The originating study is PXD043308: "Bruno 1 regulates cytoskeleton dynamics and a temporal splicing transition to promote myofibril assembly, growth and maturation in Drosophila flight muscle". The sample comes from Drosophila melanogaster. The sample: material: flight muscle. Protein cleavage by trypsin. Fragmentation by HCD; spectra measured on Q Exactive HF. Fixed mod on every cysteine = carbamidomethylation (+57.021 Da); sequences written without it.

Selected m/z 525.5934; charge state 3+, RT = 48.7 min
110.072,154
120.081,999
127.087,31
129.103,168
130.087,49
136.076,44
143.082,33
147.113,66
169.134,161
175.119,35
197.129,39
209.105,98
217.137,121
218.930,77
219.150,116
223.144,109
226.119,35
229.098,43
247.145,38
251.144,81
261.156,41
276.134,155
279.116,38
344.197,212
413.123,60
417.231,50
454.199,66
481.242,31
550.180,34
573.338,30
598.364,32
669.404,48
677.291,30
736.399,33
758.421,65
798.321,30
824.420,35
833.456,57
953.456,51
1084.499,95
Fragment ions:
147.113  y1 +K
824.420  y6
953.456  y7 +E
1084.499  y8 +M
129.103  y1-H2O
130.087  y1-NH3
217.137  a2
120.081  F immonium
136.076  Y immonium
Best candidate: IMFVMEQEEYKK - 0.80 / something else - 0.20